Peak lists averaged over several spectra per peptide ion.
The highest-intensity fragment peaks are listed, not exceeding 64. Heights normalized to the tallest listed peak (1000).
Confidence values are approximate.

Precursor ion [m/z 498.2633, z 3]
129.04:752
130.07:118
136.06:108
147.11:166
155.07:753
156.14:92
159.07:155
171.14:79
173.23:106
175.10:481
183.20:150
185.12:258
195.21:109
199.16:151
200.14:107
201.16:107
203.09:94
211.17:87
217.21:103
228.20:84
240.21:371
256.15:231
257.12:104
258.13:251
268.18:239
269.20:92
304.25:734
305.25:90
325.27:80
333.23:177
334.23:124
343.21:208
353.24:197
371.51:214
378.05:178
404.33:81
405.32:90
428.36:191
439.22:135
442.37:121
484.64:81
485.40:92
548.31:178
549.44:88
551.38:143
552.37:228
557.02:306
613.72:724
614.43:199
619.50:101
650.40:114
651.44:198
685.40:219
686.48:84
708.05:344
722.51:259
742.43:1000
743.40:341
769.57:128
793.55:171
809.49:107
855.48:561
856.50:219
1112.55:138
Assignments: 155.07 -> b2, 175.10 -> y1, 240.21 -> a3, 268.18 -> b3, 304.25 -> y2, 343.21 -> y5^2, 428.36 -> y7^2, 548.31 -> y4, 557.02 -> y10^2, 613.72 -> y11^2, 685.40 -> y5, 686.48 -> y5 M+1, 742.43 -> y6, 743.40 -> y6 M+1, 855.48 -> y7, 856.50 -> y7 M+1, 1112.55 -> y10
Rank 1: GPLLGSIIGHEDER [confident]
Theoretical neutral mass: 1491.7682 Da | Residues the ladder does not order: G1-P2, G5-I7, E11-D12

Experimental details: Organism(s): Zea mays. The spectra were recorded with HCD fragmentation. The fragment scans are low resolution (about ±0.5 m/z).